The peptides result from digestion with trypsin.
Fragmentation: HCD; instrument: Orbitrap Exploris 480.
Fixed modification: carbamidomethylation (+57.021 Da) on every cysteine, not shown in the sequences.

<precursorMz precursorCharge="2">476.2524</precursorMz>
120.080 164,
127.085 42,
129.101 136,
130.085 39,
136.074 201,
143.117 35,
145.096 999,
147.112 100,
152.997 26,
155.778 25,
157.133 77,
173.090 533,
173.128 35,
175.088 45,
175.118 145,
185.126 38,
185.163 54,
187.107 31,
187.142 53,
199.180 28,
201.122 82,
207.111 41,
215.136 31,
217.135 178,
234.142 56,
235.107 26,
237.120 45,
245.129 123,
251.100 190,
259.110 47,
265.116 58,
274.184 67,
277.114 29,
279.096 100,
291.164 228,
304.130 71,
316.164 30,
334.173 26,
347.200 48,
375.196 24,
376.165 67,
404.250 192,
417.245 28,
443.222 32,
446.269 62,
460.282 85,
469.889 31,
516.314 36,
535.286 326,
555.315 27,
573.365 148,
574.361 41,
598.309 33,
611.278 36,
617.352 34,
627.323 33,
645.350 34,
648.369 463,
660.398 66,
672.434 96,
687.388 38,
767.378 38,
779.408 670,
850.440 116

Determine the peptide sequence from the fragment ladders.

The precursor sits at m/z 476.2524 with charge 2+, so the neutral mass is 950.490 Da.

The y-ion series, read from the C-terminus, with a start of 19.018 (water plus a proton):
y1 147.112: +128.094 = K
y2 234.142: +87.030 = S
y3 291.164: +57.022 = G
y4 404.250: +113.086 = L/I
y5 535.286: +131.036 = M
y6 648.369: +113.083 = L/I
y7 779.408: +131.039 = M
y8 850.440: +71.032 = A
Last y ion to whole peptide (MH+): 101.06 = T

Reading from the N-terminal end, the b series starts at a proton (1.007):
b2 173.090: +172.083 = a gap that may be A + T (this step gives no order)
b3 304.130: +131.040 = M

The spectrum matches TAMLMLGSK, whose calculated mass is 950.493 Da. Caveat: nothing in these steps tells L from I.

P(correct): 0.99
Ion assignments:
147.112 y1 +K
234.142 y2 +S
291.164 y3 +G
404.250 y4 +L
535.286 y5 +M
648.369 y6 +L
779.408 y7 +M
850.440 y8 +A
173.090 b2 +TA
304.130 b3 +M
129.101 y1-H2O
130.085 y1-NH3
145.096 a2
217.135 int ML-CO
245.129 int ML
316.164 int AML